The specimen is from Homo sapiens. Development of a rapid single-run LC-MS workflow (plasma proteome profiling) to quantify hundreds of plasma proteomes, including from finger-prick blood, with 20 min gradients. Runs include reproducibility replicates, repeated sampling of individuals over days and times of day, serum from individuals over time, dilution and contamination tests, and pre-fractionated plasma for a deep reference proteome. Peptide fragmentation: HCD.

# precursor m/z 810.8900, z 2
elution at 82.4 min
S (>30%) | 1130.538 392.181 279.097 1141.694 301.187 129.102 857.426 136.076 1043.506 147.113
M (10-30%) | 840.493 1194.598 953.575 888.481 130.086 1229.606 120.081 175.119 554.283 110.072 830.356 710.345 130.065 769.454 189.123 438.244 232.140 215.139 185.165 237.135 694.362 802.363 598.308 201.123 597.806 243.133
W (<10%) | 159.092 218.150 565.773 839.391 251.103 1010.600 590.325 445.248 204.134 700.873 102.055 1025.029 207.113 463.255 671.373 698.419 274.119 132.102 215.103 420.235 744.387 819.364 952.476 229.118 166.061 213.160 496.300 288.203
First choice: YN[+0.9840]LVSWYQQHPGK - 0.99
Mods: deamidation on N2
Theoretical neutral mass: 1619.7732 Da
Matched intensity: 54%
Bonds covered: 10 of 12
Protein: Immunoglobulin lambda variable 2-23 (IGLV2-23, P01705)
Observed mass: 1619.765 Da
Stretches of unproven order: Y1-N2
Fragment annotation: 110.072 = imm H | 129.102 = y1-H2O | 130.086 = y1-NH3 | 136.076 = imm Y | 147.113 = y1 | 159.092 = imm W | 185.165 = internal-LV-CO | 201.123 = internal-N[+0.9840]L-CO | 204.134 = y2 | 213.160 = internal-LV | 229.118 = internal-N[+0.9840]L | 251.103 = a2 | 274.119 = internal-SW | 279.097 = b2 | 301.187 = y3 | 392.181 = b3 | 420.235 = y4-H2O | 438.244 = y4 | 565.773 = y9++ | 694.362 = y6 | 857.426 = y7 | 1043.506 = y8 | 1130.538 = y9 | 1229.606 = y10